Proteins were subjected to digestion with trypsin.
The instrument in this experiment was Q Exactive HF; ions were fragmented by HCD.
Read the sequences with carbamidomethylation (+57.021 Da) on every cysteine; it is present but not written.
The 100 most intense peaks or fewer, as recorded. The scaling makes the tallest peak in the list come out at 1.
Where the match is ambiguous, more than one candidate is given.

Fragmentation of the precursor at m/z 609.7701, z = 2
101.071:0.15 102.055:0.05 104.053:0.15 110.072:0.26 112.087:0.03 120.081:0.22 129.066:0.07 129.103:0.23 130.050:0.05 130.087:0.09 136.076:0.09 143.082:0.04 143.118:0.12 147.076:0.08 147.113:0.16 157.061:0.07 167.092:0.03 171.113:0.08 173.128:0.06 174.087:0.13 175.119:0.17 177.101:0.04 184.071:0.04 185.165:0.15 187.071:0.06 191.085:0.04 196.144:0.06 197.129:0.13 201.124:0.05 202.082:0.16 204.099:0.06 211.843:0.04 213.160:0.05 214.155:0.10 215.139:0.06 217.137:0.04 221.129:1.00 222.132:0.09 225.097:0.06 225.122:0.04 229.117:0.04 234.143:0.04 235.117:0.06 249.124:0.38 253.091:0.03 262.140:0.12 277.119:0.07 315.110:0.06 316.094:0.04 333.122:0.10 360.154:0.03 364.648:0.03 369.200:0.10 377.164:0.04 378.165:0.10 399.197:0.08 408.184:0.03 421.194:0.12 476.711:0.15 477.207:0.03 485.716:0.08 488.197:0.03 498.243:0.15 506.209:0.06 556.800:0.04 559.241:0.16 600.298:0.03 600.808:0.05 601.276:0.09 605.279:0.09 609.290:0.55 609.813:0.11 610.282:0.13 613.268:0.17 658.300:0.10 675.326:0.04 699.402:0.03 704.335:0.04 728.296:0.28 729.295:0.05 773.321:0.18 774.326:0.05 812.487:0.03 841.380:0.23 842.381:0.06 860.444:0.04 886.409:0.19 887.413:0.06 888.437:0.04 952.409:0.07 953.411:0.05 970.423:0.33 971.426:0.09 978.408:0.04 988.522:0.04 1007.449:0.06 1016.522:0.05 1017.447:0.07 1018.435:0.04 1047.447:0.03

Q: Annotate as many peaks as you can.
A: 104.053 imm M; 110.072 imm H; 129.103 y1-H2O; 130.087 y1-NH3; 147.113 y1; 174.087 a2; 184.071 b2-H2O; 202.082 b2; 262.140 y2; 315.110 b3-H2O; 316.094 b3-NH3; 333.122 b3; 378.165 y6-H2O^2; 399.197 y3; 658.300 y5; 773.321 y6; 774.326 y6 M+1; 886.409 y7; 887.413 y7 M+1; 1017.447 y8

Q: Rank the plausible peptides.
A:
* NSMLDVCHDK, 90%

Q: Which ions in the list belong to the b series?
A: b2 and b3.

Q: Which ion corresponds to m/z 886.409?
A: At m/z 886.409 the ion is y7, which denotes the last 7 residues (LDVCHDK), charge 1+.